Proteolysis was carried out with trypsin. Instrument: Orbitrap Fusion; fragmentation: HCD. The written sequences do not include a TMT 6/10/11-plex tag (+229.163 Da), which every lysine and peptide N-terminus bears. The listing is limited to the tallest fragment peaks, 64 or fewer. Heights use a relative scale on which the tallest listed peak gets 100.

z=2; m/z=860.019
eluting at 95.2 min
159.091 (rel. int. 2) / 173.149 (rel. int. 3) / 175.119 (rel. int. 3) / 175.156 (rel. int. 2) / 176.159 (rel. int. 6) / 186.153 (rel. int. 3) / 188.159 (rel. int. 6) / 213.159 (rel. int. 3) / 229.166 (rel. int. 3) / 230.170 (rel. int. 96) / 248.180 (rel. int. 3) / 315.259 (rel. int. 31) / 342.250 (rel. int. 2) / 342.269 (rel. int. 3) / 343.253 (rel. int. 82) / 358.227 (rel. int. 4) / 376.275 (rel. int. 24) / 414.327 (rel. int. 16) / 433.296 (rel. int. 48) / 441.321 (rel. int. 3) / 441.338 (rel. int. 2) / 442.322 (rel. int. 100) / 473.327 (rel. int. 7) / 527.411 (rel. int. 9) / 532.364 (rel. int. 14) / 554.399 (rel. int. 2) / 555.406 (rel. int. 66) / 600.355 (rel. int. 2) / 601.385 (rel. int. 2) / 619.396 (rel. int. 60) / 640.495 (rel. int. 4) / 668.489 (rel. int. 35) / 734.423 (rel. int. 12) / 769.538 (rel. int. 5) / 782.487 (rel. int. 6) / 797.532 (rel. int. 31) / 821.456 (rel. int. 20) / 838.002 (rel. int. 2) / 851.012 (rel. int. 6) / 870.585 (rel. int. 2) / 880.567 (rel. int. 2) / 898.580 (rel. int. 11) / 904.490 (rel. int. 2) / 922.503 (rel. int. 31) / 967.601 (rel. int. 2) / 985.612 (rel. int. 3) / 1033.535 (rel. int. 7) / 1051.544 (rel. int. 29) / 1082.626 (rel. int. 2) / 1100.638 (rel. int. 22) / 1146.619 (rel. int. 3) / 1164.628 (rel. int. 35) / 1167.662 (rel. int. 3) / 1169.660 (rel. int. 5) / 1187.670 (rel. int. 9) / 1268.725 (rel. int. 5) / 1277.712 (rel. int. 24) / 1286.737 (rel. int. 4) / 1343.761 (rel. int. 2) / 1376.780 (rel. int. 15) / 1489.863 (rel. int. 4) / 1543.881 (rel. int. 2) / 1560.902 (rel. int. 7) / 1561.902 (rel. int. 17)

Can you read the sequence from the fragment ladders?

Precursor m/z 860.019, charge 2+, neutral mass 1718.023 Da.

y ladder as read from the C-terminus, with water plus a proton (19.018) as the base:
y1 376.275: +357.257 = K(+229.16)
y2 433.296: +57.021 = G
y3 532.364: +99.068 = V
y4 619.396: +87.032 = S
y5 734.423: +115.027 = D
y6 821.456: +87.033 = S
y7 922.503: +101.047 = T
y8 1051.544: +129.041 = E
y9 1164.628: +113.084 = L/I
y10 1277.712: +113.084 = L/I
y11 1376.780: +99.068 = V
MH+ exceeds the last y ion by 342.25, corresponding to L/I with the terminal +229.16

Reading the b ions from the N-terminus, with a proton (1.007) as the start:
b1 343.253: +342.246 = L/I with the terminal +229.16
b2 442.322: +99.069 = V
b3 555.406: +113.084 = L/I
b4 668.489: +113.083 = L/I
b5 797.532: +129.043 = E
b6 898.580: +101.048 = T
b7 985.612: +87.032 = S
b8 1100.638: +115.026 = D
b9 1187.670: +87.032 = S
b10 1286.737: +99.067 = V
b11 1343.761: +57.024 = G
The last b ion falls 357.26 short of MH+ minus water, which corresponds to K(+229.16)

The matching sequence is LVILETSDSVGK, which has a calculated mass of 1718.023 Da. Note that the steps do not separate L from I.

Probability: 0.99
Assigned peaks:
442.32 → b2
230.17 → intact tag
343.25 → b1
555.41 → b3
619.40 → y4
433.30 → y2
668.49 → b4
1164.63 → y9
797.53 → b5
315.26 → a1
922.50 → y7
1051.54 → y8
1277.71 → y10
376.28 → y1
1100.64 → b8
821.46 → y6
414.33 → a2
1376.78 → y11
532.36 → y3
734.42 → y5
898.58 → b6
527.41 → a3
1187.67 → b9
1033.54 → y8-H2O
851.01 → precursor-H2O²⁺
1268.73 → b10-H2O
769.54 → a5
1169.66 → b9-H2O
640.50 → a4
1286.74 → b10
985.61 → b7
1146.62 → y9-H2O
213.16 → internal VI
1343.76 → b11
967.60 → b7-H2O
904.49 → y7-H2O
880.57 → b6-H2O
1082.63 → b8-H2O
870.59 → a6
601.39 → y4-H2O